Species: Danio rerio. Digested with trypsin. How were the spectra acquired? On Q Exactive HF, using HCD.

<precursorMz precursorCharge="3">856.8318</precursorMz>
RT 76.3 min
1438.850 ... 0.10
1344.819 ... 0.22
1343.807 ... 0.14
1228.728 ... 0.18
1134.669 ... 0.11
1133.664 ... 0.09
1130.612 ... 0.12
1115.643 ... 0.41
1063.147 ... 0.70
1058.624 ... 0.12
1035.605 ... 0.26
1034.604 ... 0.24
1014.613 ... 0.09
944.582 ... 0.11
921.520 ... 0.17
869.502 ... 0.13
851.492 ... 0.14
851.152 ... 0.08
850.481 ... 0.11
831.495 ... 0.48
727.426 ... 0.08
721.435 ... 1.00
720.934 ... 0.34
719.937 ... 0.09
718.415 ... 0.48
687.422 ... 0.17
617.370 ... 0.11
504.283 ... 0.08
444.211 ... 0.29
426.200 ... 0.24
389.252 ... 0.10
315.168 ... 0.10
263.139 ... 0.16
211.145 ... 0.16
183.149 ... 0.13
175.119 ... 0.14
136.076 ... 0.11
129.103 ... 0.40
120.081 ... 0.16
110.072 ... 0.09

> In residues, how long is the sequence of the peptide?
Residues: 24.

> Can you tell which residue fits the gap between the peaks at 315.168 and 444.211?
Gap: 129.043 | Match: glutamate (E) | Residue mass: 129.043

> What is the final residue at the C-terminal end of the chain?
It is arginine (R).

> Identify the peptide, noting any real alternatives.
- EGKEPPGPKPLPLLGNLLTLDLTR	99%

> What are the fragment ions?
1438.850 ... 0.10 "?"
1344.819 ... 0.22 "?"
1343.807 ... 0.14 "?"
1228.728 ... 0.18 "y11"
1134.669 ... 0.11 "?"
1133.664 ... 0.09 "?"
1130.612 ... 0.12 "b11"
1115.643 ... 0.41 "y10"
1063.147 ... 0.70 "y20++"
1058.624 ... 0.12 "y9"
1035.605 ... 0.26 "?"
1034.604 ... 0.24 "?"
1014.613 ... 0.09 "y19++"
944.582 ... 0.11 "y8"
921.520 ... 0.17 "?"
869.502 ... 0.13 "b17++"
851.492 ... 0.14 "precursor-NH3+++ isotope"
851.152 ... 0.08 "precursor-NH3+++"
850.481 ... 0.11 "?"
831.495 ... 0.48 "y7"
727.426 ... 0.08 "b14++"
721.435 ... 1.00 "?"
720.934 ... 0.34 "?"
719.937 ... 0.09 "y13++"
718.415 ... 0.48 "y6"
687.422 ... 0.17 "?"
617.370 ... 0.11 "y5"
504.283 ... 0.08 "y4"
444.211 ... 0.29 "b4"
426.200 ... 0.24 "b4-H2O"
389.252 ... 0.10 "y3"
315.168 ... 0.10 "b3"
263.139 ... 0.16 "?"
211.145 ... 0.16 "PL internal"
183.149 ... 0.13 "PL-CO internal"
175.119 ... 0.14 "y1"
136.076 ... 0.11 "?"
129.103 ... 0.40 "?"
120.081 ... 0.16 "?"
110.072 ... 0.09 "?"

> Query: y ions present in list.
y1, y3, y4, y5, y6, y7, y8, y9, y10, y11, y13, y19 and y20.

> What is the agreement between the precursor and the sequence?
The deviation from the calculated m/z of 856.8302 is +1.9 ppm.

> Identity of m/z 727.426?
m/z 727.426 is b14++: the first 14 residues (EGKEPPGPKPLPLL), charge 2+.